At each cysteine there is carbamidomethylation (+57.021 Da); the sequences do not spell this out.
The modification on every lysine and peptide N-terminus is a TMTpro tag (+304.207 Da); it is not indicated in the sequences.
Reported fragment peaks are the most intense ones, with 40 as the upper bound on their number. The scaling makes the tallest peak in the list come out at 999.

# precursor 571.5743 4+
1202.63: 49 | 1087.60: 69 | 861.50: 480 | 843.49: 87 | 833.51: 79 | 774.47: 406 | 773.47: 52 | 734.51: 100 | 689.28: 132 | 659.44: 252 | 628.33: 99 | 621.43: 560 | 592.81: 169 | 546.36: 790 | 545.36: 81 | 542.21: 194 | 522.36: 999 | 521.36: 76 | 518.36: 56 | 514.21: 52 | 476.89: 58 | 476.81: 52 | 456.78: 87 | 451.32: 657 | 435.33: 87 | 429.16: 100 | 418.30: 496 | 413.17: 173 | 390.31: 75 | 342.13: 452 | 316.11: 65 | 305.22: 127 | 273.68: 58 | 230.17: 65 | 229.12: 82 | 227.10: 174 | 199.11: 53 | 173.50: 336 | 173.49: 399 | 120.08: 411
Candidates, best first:
1. LQLDSPEDAEFIVAK (confident, 99%)
Modifications: only the fixed ones | Calculated mass: 2282.2655 Da | Explained intensity: 81% | Bonds covered: 11 of 14 | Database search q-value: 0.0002 | Protein match: 26S proteasome non-ATPase regulatory subunit 3 (Psmd3, P14685) | Location: 422-436 | Taxon: Mus musculus | Stretches of unproven order: P6-E7, A9-F11
Interpreted peaks:
451.32 → y1
522.36 → y2
621.43 → y3
734.51 → y4
418.30 → b1
546.36 → b2
659.44 → b3
774.47 → b4
861.50 → b5
1087.60 → b7
1202.63 → b8
843.49 → b5-H2O
390.31 → a1
518.36 → a2
833.51 → a5
199.11 → int. PE-CO
227.10 → int. PE
229.12 → int. LD
316.11 → int. EDA
342.13 → int. PED
413.17 → int. PEDA
429.16 → int. DSPE
542.21 → int. PEDAE
689.28 → int. PEDAEF
120.08 → Imm-F
305.22 → whole tag

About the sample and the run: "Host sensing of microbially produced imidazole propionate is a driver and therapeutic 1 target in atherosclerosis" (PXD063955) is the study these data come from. The sample was taken from Mus musculus. Proteins were proteolysed with trypsin. MS instrument: Orbitrap Fusion | fragmentation: HCD.